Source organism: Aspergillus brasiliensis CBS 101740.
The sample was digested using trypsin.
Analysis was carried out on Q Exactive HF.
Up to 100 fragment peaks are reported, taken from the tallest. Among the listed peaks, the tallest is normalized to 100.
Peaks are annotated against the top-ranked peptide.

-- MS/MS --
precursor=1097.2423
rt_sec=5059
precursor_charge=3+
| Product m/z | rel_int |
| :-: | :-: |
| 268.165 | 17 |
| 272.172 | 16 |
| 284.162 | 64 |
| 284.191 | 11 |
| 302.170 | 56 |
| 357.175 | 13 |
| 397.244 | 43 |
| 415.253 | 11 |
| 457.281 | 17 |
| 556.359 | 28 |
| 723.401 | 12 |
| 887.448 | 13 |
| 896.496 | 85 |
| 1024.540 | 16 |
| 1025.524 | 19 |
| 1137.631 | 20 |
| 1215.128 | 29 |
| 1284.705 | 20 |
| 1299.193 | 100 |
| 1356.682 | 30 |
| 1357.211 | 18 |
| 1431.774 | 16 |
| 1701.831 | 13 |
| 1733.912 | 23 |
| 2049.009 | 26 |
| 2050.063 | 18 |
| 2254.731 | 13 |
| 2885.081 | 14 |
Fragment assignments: 272.172 y2, 457.281 y4, 556.359 y5, 896.496 y8, 1024.540 y9, 1137.631 y10, 1284.705 y11, 1431.774 y12, 1733.912 y15, 2049.009 y18, 1215.128 y22(2+), 1299.193 y24(2+), 1356.682 y25(2+), 302.170 b3, 415.253 b4, 284.162 b3-18, 397.244 b4-18, 268.165 APV internal
Sequences that fit:
1. SLTLYDPAPVAISDLSSQFFLQPQDVGKPR [0.99]
Calculated mass: 3288.7030 Da | Intensity explained: 81% | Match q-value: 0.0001 | Protein: Glutathione S-transferase omega-like 2 (ASPBRDRAFT_59296, A0A1L9U5A7) | Residues: 66-95 | Taxon: Aspergillus brasiliensis | Neutral mass: 3288.705 Da